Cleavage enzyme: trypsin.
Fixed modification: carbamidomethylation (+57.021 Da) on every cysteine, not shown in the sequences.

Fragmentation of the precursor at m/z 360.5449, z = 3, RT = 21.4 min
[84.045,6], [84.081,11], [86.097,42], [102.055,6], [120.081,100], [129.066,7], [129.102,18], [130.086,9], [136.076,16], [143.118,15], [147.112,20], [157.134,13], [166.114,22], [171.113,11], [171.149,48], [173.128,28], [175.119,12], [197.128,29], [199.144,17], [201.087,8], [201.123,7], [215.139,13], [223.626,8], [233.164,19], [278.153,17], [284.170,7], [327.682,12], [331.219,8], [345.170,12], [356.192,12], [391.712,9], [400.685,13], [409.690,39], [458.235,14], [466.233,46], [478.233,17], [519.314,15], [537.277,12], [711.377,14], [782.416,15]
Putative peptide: VVVAGPVSSHK (prob. 99%)
Modified residues: none | Monoisotopic mass: 1078.6135 Da | Precursor mass error: -0.6 ppm | Share of listed intensity explained: 27% | Backbone bonds with an ion: 7 of 10 | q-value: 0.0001 | Measured neutral mass: 1078.613 Da | Residues the ladder does not order: P6-V7
Peak identities:
[84.045,6] unassigned, [84.081,11] imm(K-NH3), [86.097,42] unassigned, [102.055,6] unassigned, [120.081,100] unassigned, [129.066,7] unassigned, [129.102,18] y1-H2O, [130.086,9] y1-NH3, [136.076,16] unassigned, [143.118,15] unassigned, [147.112,20] y1, [157.134,13] unassigned, [166.114,22] unassigned, [171.113,11] unassigned, [171.149,48] a2, [173.128,28] unassigned, [175.119,12] unassigned, [197.128,29] unassigned, [199.144,17] b2, [201.087,8] unassigned, [201.123,7] unassigned, [215.139,13] unassigned, [223.626,8] unassigned, [233.164,19] unassigned, [278.153,17] unassigned, [284.170,7] y2, [327.682,12] y6++, [331.219,8] unassigned, [345.170,12] unassigned, [356.192,12] y7++, [391.712,9] y8++, [400.685,13] unassigned, [409.690,39] unassigned, [458.235,14] y4, [466.233,46] unassigned, [478.233,17] unassigned, [519.314,15] unassigned, [537.277,12] unassigned, [711.377,14] y7, [782.416,15] y8